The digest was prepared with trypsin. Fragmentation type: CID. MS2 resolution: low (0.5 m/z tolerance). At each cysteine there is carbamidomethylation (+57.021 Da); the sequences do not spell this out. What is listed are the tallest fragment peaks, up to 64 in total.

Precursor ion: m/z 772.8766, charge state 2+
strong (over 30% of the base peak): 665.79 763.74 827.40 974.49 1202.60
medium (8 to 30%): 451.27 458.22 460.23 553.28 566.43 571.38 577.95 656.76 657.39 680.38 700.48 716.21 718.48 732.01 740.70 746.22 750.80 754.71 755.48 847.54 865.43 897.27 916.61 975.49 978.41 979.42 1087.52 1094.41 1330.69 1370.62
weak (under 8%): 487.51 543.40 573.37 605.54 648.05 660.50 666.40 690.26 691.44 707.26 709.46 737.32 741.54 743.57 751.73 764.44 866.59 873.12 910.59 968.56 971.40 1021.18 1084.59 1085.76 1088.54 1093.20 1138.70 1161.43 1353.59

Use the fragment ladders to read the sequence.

Precursor record: m/z 772.8766 | charge 2+ | neutral mass 1543.739 Da.

From the C-terminus, the y series, with water plus one proton (19.018) as its origin:
y(n) 451.27: +432.25 = an unread stretch
y(n) 566.43: +115.16 = D
y(n) 680.38: +113.95 = N
y(n) 827.40: +147.02 = a mass that would fit F, or M(+15.99)
y(n) 974.49: +147.09 = F
y(n) 1087.52: +113.03 = L/I
y(n) 1202.60: +115.08 = D
y(n) 1330.69: +128.09 = K/Q
From: last y ion; to: whole peptide (MH+); difference: 214.06 = perhaps D + V, or L/I + T (order unknown)

b series | from N-terminus | start H+ (1.007):
b(n) 458.22: +457.21 = an unread stretch
b(n) 571.38: +113.16 = L/I
b(n) 718.48: +147.10 = F
b(n) 865.43: +146.95 = a mass that would fit F, or M(+15.99)
b(n) 979.42: +113.99 = N
b(n) 1094.41: +114.99 = D
b(n) 1370.62: +276.21 = perhaps E + F, or E + M(+15.99), or L/I + Y (order unknown)
Step from the last b ion to MH+ less water: 156.12 = R

These singly charged ions give only part of the sequence: <gap 214.06>(K/Q)DLF<gap 146.95>ND<gap 276.21>R. Mass does not tell L from I, so L stands for either.

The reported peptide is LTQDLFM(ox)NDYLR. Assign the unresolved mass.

The gap of 214.06 is LT, calculated 214.132.
The gap of 146.95 is M(ox), calculated 147.035.
The gap of 276.21 is YL, calculated 276.147.
Whole peptide: calculated 1543.734 Da, measured 1543.739.

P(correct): 99%
Ions assigned: 451.27: y3, 458.22: b4, 543.40: a5, 553.28: b5-H2O, 566.43: y4, 571.38: b5, 665.79: y10 2+, 680.38: y5, 700.48: b6-H2O, 718.48: b6, 763.74: precursor-H2O 2+, 827.40: y6, 865.43: b7, 866.59: b7 13C, 974.49: y7, 975.49: y7 13C, 979.42: b8, 1087.52: y8, 1088.54: y8 13C, 1094.41: b9, 1202.60: y9, 1330.69: y10, 1353.59: b11-NH3, 1370.62: b11